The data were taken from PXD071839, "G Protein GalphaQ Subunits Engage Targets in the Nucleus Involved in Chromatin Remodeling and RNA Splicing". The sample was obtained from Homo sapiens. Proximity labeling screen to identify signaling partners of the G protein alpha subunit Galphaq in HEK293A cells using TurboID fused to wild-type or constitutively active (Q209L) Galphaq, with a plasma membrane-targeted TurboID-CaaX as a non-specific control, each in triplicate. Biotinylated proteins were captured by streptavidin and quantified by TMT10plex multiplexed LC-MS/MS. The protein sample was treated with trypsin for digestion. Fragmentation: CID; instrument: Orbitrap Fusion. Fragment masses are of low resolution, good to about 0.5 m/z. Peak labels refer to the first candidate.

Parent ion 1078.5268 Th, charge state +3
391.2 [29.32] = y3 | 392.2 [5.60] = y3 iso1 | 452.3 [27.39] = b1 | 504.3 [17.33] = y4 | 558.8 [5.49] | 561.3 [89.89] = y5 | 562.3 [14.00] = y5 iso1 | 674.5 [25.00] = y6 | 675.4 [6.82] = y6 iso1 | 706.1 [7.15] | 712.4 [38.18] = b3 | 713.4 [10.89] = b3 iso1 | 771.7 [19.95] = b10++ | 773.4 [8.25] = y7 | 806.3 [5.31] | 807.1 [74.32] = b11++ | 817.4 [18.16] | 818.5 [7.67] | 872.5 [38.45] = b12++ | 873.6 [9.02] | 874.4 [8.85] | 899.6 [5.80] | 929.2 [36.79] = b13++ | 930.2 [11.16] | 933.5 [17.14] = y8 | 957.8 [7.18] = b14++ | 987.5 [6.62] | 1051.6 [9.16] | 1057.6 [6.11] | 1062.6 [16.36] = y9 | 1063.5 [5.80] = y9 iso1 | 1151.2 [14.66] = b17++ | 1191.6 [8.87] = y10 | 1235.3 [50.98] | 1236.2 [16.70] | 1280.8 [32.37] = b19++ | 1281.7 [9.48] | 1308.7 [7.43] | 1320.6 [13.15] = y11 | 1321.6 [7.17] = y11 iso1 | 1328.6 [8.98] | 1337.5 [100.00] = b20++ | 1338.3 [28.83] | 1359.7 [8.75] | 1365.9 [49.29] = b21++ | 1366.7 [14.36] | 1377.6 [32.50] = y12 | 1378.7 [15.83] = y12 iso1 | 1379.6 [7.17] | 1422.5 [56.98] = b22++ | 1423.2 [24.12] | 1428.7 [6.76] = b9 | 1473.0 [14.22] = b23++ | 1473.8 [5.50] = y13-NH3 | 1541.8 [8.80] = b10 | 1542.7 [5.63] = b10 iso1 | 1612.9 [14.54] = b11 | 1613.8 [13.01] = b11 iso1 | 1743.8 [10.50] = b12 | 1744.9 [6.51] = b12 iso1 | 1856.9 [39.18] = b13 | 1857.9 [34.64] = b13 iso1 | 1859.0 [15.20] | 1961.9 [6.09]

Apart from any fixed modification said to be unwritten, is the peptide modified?
Yes, the peptide is modified: a TMTpro tag on the N-terminus, carbamidomethylation on C5 and carbamidomethylation on C18.

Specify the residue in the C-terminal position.
Arginine, i.e. R.

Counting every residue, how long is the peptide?
It contains 25 residues.

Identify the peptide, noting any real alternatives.
1. [TMTpro]-FPYPC[Carbamidomethyl]TQTELAMIGEEEC[Carbamidomethyl]VLGLTDR [very strong]

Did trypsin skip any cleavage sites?
The peptide contains none.

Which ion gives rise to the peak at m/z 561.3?
Peak m/z 561.3 -> y5: the last 5 residues (GLTDR), charge 1+.

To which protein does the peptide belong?
Elongator complex protein 1 (ELP1, O95163), residues 603 to 627.